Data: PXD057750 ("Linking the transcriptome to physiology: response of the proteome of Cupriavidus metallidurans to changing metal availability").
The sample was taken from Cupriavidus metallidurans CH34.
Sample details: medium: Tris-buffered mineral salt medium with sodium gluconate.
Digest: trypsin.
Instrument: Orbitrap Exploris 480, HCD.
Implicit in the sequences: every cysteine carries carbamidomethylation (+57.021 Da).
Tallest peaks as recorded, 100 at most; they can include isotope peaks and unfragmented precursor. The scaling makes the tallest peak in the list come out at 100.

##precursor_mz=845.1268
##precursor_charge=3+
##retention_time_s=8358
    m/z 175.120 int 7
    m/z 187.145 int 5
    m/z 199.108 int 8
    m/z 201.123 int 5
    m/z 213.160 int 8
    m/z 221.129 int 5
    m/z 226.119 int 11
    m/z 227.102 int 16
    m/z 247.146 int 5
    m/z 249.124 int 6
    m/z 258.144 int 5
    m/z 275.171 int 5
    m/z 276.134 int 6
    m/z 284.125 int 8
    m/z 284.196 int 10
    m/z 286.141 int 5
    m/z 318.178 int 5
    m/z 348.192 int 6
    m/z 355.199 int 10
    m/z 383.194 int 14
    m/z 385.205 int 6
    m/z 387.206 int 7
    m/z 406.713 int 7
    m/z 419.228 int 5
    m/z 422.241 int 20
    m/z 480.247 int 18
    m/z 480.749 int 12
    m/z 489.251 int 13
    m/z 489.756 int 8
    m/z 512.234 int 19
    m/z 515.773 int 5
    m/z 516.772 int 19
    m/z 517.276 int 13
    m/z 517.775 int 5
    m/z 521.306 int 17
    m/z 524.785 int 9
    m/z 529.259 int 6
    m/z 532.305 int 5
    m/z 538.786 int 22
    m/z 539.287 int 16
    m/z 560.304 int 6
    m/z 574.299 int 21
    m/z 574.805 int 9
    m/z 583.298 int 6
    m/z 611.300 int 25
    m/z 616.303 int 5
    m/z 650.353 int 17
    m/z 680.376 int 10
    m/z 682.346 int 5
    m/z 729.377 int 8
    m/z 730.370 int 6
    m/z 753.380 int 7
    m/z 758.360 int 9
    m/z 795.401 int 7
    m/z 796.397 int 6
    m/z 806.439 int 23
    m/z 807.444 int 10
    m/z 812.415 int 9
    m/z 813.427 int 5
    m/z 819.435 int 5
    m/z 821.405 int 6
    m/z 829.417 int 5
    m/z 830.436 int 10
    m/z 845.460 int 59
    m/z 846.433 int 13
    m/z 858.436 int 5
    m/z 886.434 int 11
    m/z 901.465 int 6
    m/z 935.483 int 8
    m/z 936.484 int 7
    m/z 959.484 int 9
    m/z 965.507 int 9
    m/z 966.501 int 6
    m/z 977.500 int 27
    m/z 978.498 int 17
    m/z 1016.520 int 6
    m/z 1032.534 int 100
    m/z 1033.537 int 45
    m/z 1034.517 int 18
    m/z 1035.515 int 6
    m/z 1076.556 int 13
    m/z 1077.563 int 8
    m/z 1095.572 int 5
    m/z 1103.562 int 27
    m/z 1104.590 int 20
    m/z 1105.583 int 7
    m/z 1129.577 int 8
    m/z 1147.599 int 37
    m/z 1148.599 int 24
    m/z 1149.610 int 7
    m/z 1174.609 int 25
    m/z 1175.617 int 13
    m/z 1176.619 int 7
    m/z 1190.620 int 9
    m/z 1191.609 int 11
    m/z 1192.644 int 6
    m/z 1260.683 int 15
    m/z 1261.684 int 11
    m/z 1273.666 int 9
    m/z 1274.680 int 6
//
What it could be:
- GVKDESITFVALVAAPEGVEVFQK (99%)
Molecular formula: C116H185N27O36
Monoisotopic mass: 2532.3476 Da
Precursor mass error: +4.3 ppm
Share of listed intensity explained: 73%
Bonds covered: 17 of 23
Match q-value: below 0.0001
Protein match: Uracil phosphoribosyltransferase (upp, Q1LQA2)
Protein positions: 155-178
Ion assignments: 275.171: y2, 422.241: y3, 521.306: y4, 650.353: y5, 806.439: y7, 935.483: y8, 1032.534: y9, 516.772: y9^2, 1103.562: y10, 1174.609: y11, 1273.666: y12, 529.259: b5, 616.303: b6, 729.377: b7, 830.436: b8, 977.500: b9, 489.251: b9^2, 1076.556: b10, 538.786: b10^2, 1147.599: b11, 574.299: b11^2, 1260.683: b12, 680.376: b13^2, 258.144: y2-17, 383.194: b4-17, 512.234: b5-17, 812.415: b8-18, 406.713: b8-18^2, 959.484: b9-18, 480.247: b9-18^2, 1129.577: b11-18, 199.108: internal PE-28, 201.123: internal SI, 213.160: internal LV, 221.129: internal TF-28, 227.102: internal PE, 247.146: internal FV, 249.124: internal TF, 276.134: internal FQ, 284.125: internal PEG, 284.196: internal VAL, 286.141: internal EGV, 318.178: internal FVA, 348.192: internal TFV, 385.205: internal GVEV, 419.228: internal TFVA, 611.300: internal PEGVEV, 480.749: b9-18^2 13C, 489.756: b9^2 13C, 517.276: y9^2 13C, 517.775: y9^2 13C2, 539.287: b10^2 13C, 574.805: b11^2 13C, 807.444: y7 13C, 936.484: y8 13C, 978.498: b9 13C, 1033.537: y9 13C, 1077.563: b10 13C, 1148.599: b11 13C, 1149.610: b11 13C2, 1175.617: y11 13C, 1176.619: y11 13C2, 1261.684: b12 13C, 1274.680: y12 13C